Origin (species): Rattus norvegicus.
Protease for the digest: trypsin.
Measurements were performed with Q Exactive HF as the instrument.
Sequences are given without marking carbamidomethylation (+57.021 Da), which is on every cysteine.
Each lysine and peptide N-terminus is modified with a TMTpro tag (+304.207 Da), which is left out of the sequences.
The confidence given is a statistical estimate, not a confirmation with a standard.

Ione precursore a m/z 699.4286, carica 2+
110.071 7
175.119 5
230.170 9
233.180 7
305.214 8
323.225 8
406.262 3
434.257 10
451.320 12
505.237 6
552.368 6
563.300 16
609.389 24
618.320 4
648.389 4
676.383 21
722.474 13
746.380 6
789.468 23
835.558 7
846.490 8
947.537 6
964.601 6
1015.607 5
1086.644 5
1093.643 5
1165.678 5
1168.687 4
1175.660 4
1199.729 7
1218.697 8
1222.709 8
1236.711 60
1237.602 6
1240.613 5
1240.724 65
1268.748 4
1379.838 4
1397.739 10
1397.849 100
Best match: EELLGTK (confident)
Molecular formula: C50[13C]14H110N10[15N]4O19 | Error: +0.3 ppm | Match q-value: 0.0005 | Organism: Rattus norvegicus | Residues whose order the peaks leave open: none
Peak identities: intact tag at 305.214; a1 at 406.262; b1 at 434.257; y1 at 451.320; y2 at 552.368; b2 at 563.300; y3 at 609.389; a3 at 648.389; b3 at 676.383; y4 at 722.474; b4 at 789.468; y5 at 835.558; b5 at 846.490; b6 at 947.537; y6 at 964.601; p at 1397.849